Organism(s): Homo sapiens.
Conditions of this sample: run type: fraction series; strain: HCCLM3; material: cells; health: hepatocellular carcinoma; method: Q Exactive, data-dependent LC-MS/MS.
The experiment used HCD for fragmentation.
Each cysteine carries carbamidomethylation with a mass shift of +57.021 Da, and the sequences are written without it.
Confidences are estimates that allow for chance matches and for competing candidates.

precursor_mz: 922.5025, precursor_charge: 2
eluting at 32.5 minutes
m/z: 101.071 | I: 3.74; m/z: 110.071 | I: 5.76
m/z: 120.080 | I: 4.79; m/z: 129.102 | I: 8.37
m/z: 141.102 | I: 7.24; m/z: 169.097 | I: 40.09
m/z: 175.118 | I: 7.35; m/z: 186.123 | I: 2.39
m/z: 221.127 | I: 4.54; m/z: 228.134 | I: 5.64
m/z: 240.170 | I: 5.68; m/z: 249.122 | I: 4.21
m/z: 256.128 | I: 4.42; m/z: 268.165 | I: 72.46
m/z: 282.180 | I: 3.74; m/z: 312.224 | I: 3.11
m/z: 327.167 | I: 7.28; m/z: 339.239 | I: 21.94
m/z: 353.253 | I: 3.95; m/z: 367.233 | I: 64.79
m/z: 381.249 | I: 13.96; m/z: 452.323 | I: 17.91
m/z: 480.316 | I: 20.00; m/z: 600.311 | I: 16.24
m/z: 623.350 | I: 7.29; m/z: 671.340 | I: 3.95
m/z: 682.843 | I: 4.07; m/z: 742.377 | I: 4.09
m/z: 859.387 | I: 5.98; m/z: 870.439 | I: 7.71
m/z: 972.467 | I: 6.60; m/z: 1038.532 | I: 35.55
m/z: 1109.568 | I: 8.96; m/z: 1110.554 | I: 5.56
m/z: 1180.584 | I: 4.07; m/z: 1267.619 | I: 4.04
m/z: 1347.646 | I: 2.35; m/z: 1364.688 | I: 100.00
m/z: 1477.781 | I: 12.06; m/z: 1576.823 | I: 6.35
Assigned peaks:
y1 +R	175.118
y6	600.311
y7 +A	671.340
y8 +A	742.377
y10 +GA	870.439
y12 +PA	1038.532
y13 +A	1109.568
y14 +A	1180.584
y15 +S	1267.619
y16 +P	1364.688
y16²⁺	682.843
y17 +L	1477.781
y18 +V	1576.823
b2 +PA	169.097
b3 +V	268.165
b4 +V	367.233
b5 +L	480.316
y16-NH3	1347.646
a2	141.102
a3	240.170
a4	339.239
a5	452.323
internal PSA	256.128
internal PSAA	327.167
Ranking:
1) PAVVLPSAAPAGAAAPPSGSR (confidence 99%)
Modifications: none
Monoisotopic mass: 1842.9952 Da
Intensity explained: 84%
Backbone bonds with an ion: 13 of 20
Protein's organism: Homo sapiens